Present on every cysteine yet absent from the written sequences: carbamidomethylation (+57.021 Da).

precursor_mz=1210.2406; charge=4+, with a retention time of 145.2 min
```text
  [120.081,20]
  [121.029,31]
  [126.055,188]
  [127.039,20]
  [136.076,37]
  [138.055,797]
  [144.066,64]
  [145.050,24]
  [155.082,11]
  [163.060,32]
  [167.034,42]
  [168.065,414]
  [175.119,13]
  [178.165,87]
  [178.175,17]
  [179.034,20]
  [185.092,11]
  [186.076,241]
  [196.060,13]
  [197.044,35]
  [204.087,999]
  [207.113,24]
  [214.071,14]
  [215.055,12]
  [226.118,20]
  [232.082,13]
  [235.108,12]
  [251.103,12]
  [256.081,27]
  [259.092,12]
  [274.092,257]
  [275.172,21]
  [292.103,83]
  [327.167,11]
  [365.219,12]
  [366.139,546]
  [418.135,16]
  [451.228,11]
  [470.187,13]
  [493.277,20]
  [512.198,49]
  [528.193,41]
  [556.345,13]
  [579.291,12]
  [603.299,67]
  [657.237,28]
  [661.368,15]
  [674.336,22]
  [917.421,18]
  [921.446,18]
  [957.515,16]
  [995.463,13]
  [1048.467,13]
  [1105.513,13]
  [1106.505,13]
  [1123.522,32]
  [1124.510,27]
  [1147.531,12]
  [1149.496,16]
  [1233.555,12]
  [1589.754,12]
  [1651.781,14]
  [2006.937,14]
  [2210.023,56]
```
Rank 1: AVISMLN(+2831.03)ETMNEAPEETK - 90%
Modifications: an N-glycan of composition HexNAc7Hex6Fuc1NeuAc1 on N7 | Elemental formula: C192H317N29O109S2 | Calculated mass: 4836.9595 Da | Precursor mass error: -5.4 ppm | Matched intensity: 78% | Backbone bonds with an ion: 4 of 17 | Protein: Excitatory amino acid transporter 2 (Slc1a2, P43006) | Observed mass: 4836.933 Da
Peaks accounted for:
  138.055 HexNAc fragment oxonium
  144.066 HexNAc fragment oxonium
  168.065 HexNAc-2H2O oxonium
  186.076 HexNAc-H2O oxonium
  204.087 HexNAc oxonium
  259.092 int(EE)
  274.092 NeuAc-H2O oxonium
  292.103 NeuAc oxonium
  366.139 HexHexNAc oxonium
  512.198 HexHexNAcFuc oxonium
  528.193 Hex2HexNAc oxonium
  603.299 y5
  657.237 HexHexNAcNeuAc oxonium
  674.336 y6
  917.421 y8
  1048.467 y9
  1105.513 Y1^2
  2006.937 Y0
  2210.023 Y1

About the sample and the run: Recorded for this sample: organism: Mus musculus; material: brain; treatment: untreated; extract: C18 desalting, MAX then HILIC glycopeptide enrichment. Digested with trypsin. Acquisition: HCD on Orbitrap Fusion Lumos.